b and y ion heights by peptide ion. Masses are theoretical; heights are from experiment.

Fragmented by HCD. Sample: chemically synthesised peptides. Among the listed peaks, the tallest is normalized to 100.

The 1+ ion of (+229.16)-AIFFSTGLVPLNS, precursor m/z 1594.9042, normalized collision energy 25
x=1165.682 | I=100 | label=b9 / x=1066.613 | I=44 | label=b8 / x=430.230 | I=16 | label=y4 / x=708.428 | I=15 | label=b4 / x=896.508 | I=12 | label=b6 /
x=561.360 | I=11 | label=b3 / x=414.291 | I=10 | label=b2 / x=795.460 | I=10 | label=b5 / x=953.529 | I=9 | label=b7 / x=301.207 | I=4 | label=b1 /
x=529.298 | I=4 | label=y5 / x=220.093 | I=1 | label=y2

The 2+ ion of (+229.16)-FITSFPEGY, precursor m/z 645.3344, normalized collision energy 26
x=825.471 | I=100 | label=b5 / x=465.198 | I=54 | label=y4 / x=1051.566 | I=28 | label=b7 / x=678.402 | I=24 | label=b4 / x=239.103 | I=15 | label=y2 /
x=1108.588 | I=11 | label=b8 / x=182.081 | I=9 | label=y1 / x=591.370 | I=5 | label=b3 / x=490.323 | I=4 | label=b2 / x=612.266 | I=3 | label=y5 /
x=368.145 | I=2 | label=y3 / x=377.239 | I=1 | label=b1

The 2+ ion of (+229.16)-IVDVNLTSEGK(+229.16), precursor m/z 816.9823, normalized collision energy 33
x=557.350 | I=100 | label=b3 / x=343.254 | I=64 | label=b1 / x=433.297 | I=48 | label=y2 / x=1076.615 | I=43 | label=y8 / x=750.419 | I=37 | label=y5 /
x=1290.710 | I=36 | label=y10 / x=442.323 | I=35 | label=b2 / x=977.547 | I=30 | label=y7 / x=770.461 | I=27 | label=b5 / x=1191.642 | I=26 | label=y9 /
x=649.372 | I=25 | label=y4 / x=656.418 | I=25 | label=b4 / x=883.545 | I=20 | label=b6 / x=863.504 | I=18 | label=y6 / x=376.276 | I=14 | label=y1 /
x=562.340 | I=12 | label=y3 / x=984.593 | I=12 | label=b7 / x=1200.667 | I=11 | label=b9 / x=1257.689 | I=4 | label=b10 / x=1071.625 | I=2 | label=b8

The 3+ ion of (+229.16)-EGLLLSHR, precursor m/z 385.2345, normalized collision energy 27
x=529.318 | I=100 | label=b3 / x=399.210 | I=88 | label=y3 / x=512.294 | I=64 | label=y4 / x=642.402 | I=49 | label=b4 / x=416.234 | I=32 | label=b2 /
x=175.119 | I=16 | label=y1 / x=256.651 | I=15 | label=y4^2 / x=312.178 | I=12 | label=y2 / x=625.378 | I=8 | label=y5 / x=200.109 | I=7 | label=y3^2 /
x=313.193 | I=6 | label=y5^2 / x=156.593 | I=3 | label=y2^2 / x=359.213 | I=3 | label=b1 / x=755.486 | I=3 | label=b5

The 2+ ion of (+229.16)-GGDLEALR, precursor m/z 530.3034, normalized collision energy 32
x=701.367 | I=100 | label=b5 / x=772.404 | I=91 | label=b6 / x=459.240 | I=85 | label=b3 / x=601.367 | I=76 | label=y5 / x=175.119 | I=70 | label=y1 /
x=773.415 | I=50 | label=y7 / x=359.240 | I=42 | label=y3 / x=885.488 | I=33 | label=b7 / x=572.324 | I=28 | label=b4 / x=288.203 | I=4 | label=y2 /
x=287.192 | I=3 | label=b1 / x=488.283 | I=3 | label=y4 / x=716.394 | I=3 | label=y6 / x=344.213 | I=2 | label=b2 / x=387.211 | I=2 | label=y7^2

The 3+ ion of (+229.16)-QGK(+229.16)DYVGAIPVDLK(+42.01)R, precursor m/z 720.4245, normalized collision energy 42
x=444.271 | I=100 | label=b4^2 / x=458.309 | I=86 | label=y3 / x=175.119 | I=67 | label=y1 / x=603.848 | I=57 | label=b7^2 / x=639.366 | I=50 | label=b8^2 /
x=769.457 | I=45 | label=y6 / x=525.803 | I=25 | label=b5^2 / x=358.229 | I=19 | label=b1 / x=575.337 | I=18 | label=b6^2 / x=695.908 | I=16 | label=b9^2 /
x=1010.599 | I=16 | label=y9 / x=573.336 | I=13 | label=y4 / x=345.224 | I=11 | label=y2 / x=1272.731 | I=10 | label=y11 / x=887.535 | I=7 | label=b4 /
x=882.541 | I=6 | label=y7 / x=415.250 | I=5 | label=b2 / x=672.404 | I=5 | label=y5 / x=1050.598 | I=5 | label=b5 / x=1206.688 | I=5 | label=b7 /
x=953.578 | I=4 | label=y8 / x=1109.668 | I=4 | label=y10 / x=1387.758 | I=4 | label=y12 / x=386.758 | I=3 | label=b3^2 / x=772.508 | I=3 | label=b3 /
x=1277.725 | I=3 | label=b8

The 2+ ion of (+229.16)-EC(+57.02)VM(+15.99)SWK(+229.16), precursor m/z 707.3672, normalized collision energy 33
x=359.213 | I=100 | label=b1 / x=376.276 | I=98 | label=y1 / x=519.243 | I=76 | label=b2 / x=618.312 | I=70 | label=b3 / x=649.387 | I=67 | label=y3 /
x=562.355 | I=58 | label=y2 / x=765.347 | I=16 | label=b4 / x=796.422 | I=14 | label=y4 / x=1055.521 | I=13 | label=y6 / x=852.379 | I=9 | label=b5 /
x=895.491 | I=6 | label=y5 / x=1038.459 | I=6 | label=b6

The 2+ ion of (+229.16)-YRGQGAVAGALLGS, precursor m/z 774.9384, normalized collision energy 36
x=580.822 | I=100 | label=b10^2 / x=545.304 | I=48 | label=b9^2 / x=637.364 | I=47 | label=b11^2 / x=516.793 | I=9 | label=b8^2 / x=693.906 | I=9 | label=b12^2 /
x=1160.637 | I=9 | label=b10 / x=481.274 | I=7 | label=b7^2 / x=722.417 | I=5 | label=b13^2 / x=1273.721 | I=4 | label=b11 / x=276.155 | I=3 | label=y3 /
x=517.298 | I=3 | label=y6 / x=961.542 | I=3 | label=b7 / x=1089.600 | I=3 | label=b9 / x=163.071 | I=2 | label=y2 / x=862.473 | I=2 | label=b6 /
x=1032.579 | I=2 | label=b8 / x=549.335 | I=1 | label=b2

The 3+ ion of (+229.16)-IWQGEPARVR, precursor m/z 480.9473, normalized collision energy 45
x=343.254 | I=100 | label=b1 / x=175.119 | I=72 | label=y1 / x=299.693 | I=51 | label=y5^2 / x=529.334 | I=43 | label=b2 / x=598.378 | I=26 | label=y5 /
x=274.187 | I=20 | label=y2 / x=657.392 | I=20 | label=b3 / x=714.414 | I=19 | label=b4 / x=784.442 | I=10 | label=y7 / x=549.794 | I=8 | label=y9^2 /
x=843.456 | I=7 | label=b5 / x=912.501 | I=6 | label=y8 / x=392.725 | I=3 | label=y7^2 / x=430.288 | I=3 | label=y3 / x=456.754 | I=3 | label=y8^2 /
x=1098.580 | I=2 | label=y9 / x=215.648 | I=1 | label=y3^2 / x=584.327 | I=1 | label=b8^2

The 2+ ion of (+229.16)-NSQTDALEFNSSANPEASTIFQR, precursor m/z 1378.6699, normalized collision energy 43
x=775.378 | I=100 | label=b5 / x=344.213 | I=47 | label=b1 / x=846.415 | I=36 | label=b6 / x=431.245 | I=34 | label=b2 / x=559.304 | I=30 | label=b3 /
x=175.119 | I=27 | label=y1 / x=822.447 | I=22 | label=y7 / x=1048.542 | I=22 | label=y9 / x=959.500 | I=21 | label=b7 / x=1088.542 | I=20 | label=b8 /
x=660.351 | I=12 | label=b4 / x=450.246 | I=9 | label=y3 / x=303.178 | I=7 | label=y2 / x=563.330 | I=7 | label=y4 / x=751.410 | I=7 | label=y6 /
x=664.378 | I=6 | label=y5 / x=1162.585 | I=5 | label=y10 / x=1233.622 | I=5 | label=y11 / x=1235.611 | I=3 | label=b9 / x=1349.653 | I=3 | label=b10 /
x=1407.686 | I=3 | label=y13 / x=1436.686 | I=3 | label=b11 / x=1668.798 | I=3 | label=y15